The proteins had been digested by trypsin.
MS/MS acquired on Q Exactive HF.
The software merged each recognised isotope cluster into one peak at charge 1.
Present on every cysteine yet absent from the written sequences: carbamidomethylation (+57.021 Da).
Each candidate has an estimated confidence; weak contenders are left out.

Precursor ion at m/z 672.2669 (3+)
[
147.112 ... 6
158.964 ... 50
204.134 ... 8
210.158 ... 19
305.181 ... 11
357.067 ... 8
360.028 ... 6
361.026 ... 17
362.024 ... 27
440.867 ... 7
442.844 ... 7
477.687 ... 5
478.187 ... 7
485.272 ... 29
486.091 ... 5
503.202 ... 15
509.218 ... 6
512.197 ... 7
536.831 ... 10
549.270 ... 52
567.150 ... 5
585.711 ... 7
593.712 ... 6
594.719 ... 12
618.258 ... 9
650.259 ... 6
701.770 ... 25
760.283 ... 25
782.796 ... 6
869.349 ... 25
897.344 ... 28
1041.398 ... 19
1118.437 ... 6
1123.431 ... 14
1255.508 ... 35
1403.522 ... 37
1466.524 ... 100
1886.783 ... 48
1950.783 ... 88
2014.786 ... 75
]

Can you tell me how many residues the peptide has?
Length: 17 residues.

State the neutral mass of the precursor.
In daltons, 2013.779, from (m/z − 1.00728) × 3.

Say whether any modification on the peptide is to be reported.
Yes, this peptide has oxidation on M10 and oxidation on M14.

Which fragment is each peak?
ion	m/z
y1	147.112
y2	204.134
y3	305.181
y5	549.270
y11	1255.508
b4	503.202
b6	760.283
b7	897.344
b8 2+	477.687
b9	1041.398
b10 2+	594.719
b12	1466.524
y5-CH4SO	485.272
b9-H2O 2+	512.197
b10-H2O 2+	585.711
a7	869.349
p	2014.786

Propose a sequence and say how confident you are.
#1 RGECPCHGSM[Oxidation]YDPM[Oxidation]TGK [99%]

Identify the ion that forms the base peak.
You are looking at b12 at m/z 1466.524, which corresponds to the first 12 residues (RGECPCHGSMYD), charge 1+.

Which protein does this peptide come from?
Putative Rieske 2Fe-2S domain cytochrome b6-f complex iron-sulfur subunit (petC, A0A060HFV1), residues 138 to 154 (not unique: other genes encoding it, 1).

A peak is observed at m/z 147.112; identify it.
Assignment for m/z 147.112: y1, i.e. the last residue (K), charge 1+.